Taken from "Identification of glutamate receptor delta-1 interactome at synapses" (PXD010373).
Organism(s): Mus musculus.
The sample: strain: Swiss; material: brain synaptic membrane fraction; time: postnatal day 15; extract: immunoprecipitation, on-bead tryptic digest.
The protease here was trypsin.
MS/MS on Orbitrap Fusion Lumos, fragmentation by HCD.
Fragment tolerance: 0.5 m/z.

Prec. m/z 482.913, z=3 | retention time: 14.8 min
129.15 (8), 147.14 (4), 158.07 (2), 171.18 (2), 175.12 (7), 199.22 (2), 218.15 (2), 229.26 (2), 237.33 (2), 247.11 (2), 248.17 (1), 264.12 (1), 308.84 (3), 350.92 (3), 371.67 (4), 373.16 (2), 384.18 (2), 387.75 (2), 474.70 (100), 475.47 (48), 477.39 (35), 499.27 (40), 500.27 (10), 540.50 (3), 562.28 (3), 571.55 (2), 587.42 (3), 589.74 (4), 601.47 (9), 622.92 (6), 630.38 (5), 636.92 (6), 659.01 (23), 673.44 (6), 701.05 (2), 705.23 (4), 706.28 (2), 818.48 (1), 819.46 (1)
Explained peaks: y9^2 at 474.70 | b5 at 499.27 | b5+i at 500.27 | b12^2 or y11-H2O^2 at 601.47 | y1 at 175.12 | b13^2 at 636.92 | y7 at 705.23 | b7^2 at 371.67 | y1-NH3 at 158.07 | y7+i at 706.28
Top hit: LGGRDSRSGSPMAR
Confidence in the match: very high
Alternative assignments: none
Modified residues: none; Molecular formula: C56H99N23O20S; Intensity explained: 51%; Cleavages seen: 3 of 13; Neutral mass: 1445.717 Da; Stretches of unproven order: L1-D5, S6-R7, S8-A13